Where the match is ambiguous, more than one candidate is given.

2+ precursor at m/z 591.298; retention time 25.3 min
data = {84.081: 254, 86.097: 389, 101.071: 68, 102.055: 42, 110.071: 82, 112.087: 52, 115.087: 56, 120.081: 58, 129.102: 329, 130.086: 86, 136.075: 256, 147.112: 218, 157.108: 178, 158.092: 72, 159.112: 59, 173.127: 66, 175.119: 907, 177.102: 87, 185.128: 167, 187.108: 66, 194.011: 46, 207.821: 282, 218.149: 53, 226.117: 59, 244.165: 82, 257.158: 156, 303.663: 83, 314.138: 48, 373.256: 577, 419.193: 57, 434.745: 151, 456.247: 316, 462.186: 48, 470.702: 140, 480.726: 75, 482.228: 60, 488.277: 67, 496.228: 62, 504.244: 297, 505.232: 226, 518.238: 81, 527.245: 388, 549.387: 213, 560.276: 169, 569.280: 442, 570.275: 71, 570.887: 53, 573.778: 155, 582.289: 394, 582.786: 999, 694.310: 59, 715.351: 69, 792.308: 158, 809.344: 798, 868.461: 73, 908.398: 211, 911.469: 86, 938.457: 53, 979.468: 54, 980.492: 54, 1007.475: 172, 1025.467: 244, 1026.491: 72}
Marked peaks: y1 (175.119) | y3 (373.256) | y4 (488.277) | y8 (938.457) | b6 (694.310) | b7 (809.344) | b8 (908.398) | b9 (1007.475) | b9++ (504.244) | y1-H2O (157.108) | y1-NH3 (158.092) | y2-NH3 (257.158) | b7-NH3 (792.308) | precursor-H2O++ (582.289) | precursor-NH3++ (582.786) | E immonium (102.055) | R-NH3 immonium (112.087) | Y immonium (136.075)
Potential peptides:
- RSYSAEDVVR: almost certain
Intensity explained: 48% | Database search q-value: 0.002 | Order taken from the database: R1-S2, Y3-E6

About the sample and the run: Taxonomy: Burkholderia sp. H5.7(2011). Conditions of this sample: strain: SRS-46; genome: SAMN08567954; material: cells; treatment: uranyl nitrate; dose: 1000 µM uranium; time: 1 day; medium: 4 M medium with 0.04% yeast extract. Protease used: trypsin. Mass spectrometer: Q Exactive.